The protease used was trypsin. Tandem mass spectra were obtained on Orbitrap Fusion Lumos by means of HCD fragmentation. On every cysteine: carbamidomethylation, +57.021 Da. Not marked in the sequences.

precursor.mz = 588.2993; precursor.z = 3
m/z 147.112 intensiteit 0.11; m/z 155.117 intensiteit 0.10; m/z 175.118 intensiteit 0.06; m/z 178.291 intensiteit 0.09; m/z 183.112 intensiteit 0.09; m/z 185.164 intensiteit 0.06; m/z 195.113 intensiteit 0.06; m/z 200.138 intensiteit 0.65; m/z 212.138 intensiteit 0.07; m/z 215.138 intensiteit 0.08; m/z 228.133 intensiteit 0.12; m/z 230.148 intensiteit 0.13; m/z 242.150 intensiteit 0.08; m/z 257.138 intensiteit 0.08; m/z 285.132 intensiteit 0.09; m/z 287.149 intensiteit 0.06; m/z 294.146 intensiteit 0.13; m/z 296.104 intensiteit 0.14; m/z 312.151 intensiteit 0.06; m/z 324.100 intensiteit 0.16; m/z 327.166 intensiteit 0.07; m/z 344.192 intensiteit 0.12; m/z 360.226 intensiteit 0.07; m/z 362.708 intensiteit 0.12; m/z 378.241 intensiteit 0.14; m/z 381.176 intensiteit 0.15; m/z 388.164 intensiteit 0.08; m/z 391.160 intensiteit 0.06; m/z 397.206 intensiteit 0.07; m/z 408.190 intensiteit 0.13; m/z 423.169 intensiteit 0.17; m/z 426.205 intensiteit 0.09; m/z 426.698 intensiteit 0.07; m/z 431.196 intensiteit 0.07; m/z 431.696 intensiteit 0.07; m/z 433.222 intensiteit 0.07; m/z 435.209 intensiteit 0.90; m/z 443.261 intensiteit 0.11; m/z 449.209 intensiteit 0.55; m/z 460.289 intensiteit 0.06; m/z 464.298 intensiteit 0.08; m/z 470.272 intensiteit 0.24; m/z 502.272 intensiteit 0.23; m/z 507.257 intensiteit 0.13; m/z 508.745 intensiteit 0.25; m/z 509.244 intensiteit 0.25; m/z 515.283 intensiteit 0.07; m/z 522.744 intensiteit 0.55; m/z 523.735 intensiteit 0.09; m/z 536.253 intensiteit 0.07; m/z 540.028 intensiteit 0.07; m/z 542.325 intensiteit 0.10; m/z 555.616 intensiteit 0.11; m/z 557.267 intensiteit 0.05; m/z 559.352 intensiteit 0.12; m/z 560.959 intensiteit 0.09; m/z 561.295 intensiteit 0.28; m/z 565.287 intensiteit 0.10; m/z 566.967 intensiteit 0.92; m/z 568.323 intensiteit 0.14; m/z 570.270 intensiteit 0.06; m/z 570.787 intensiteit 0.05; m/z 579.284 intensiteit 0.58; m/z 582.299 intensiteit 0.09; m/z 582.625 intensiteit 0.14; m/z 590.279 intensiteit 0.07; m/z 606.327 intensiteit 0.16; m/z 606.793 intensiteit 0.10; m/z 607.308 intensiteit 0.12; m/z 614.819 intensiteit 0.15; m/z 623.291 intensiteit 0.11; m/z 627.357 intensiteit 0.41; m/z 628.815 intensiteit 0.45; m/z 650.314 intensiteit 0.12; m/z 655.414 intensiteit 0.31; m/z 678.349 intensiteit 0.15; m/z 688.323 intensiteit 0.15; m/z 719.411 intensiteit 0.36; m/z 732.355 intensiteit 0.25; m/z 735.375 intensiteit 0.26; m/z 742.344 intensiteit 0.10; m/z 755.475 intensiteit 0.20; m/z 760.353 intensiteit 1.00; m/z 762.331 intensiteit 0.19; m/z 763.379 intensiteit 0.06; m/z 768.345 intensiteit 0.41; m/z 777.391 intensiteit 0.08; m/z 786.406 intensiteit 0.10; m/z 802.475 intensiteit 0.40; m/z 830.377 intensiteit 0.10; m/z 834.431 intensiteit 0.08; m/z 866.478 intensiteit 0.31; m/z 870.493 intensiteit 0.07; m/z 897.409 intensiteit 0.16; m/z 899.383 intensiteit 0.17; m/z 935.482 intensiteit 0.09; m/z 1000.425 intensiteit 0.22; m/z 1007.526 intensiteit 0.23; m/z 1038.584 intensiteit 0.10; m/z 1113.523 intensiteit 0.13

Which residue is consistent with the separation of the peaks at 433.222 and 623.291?
It works out to 190.069, which fits tryptophan (W) with oxidation to kynurenine (residue mass 190.074).

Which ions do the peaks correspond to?
y1 +K 147.11, y2 +M(+15.99) 294.15, y3 +N 408.19, y4 +V 507.26, y5 +V 606.33, y6 +L 719.41, y7 +F 866.48, y8(2+) +H 502.27, b3 +FRE 433.22, b4 +W(+3.99) 623.29, b4(2+) 312.15, b5 +H 760.35, b6 +H 897.41, b6(2+) 449.21, b7(2+) +F 522.74, b8(2+) +L 579.28, b9(2+) +V 628.82, b10(2+) +V 678.35, b11(2+) +N 735.38, y2-CH4SO 230.15, y3-CH4SO 344.19, y3-NH3 391.16, y4-CH4SO 443.26, y5-CH4SO 542.33, y6-CH4SO 655.41, y7-CH4SO 802.48, y8-CH4SO(2+) 470.27, b2-NH3 287.15, b5-H2O 742.34, a5 732.36, precursor-CH4SO(3+) 566.97, precursor-H2O(3+) 582.30, precursor-NH3(3+) 582.63, internal-FLV 360.23

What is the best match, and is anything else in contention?
FREW(+3.99)HHFLVVNM(+15.99)K [90%]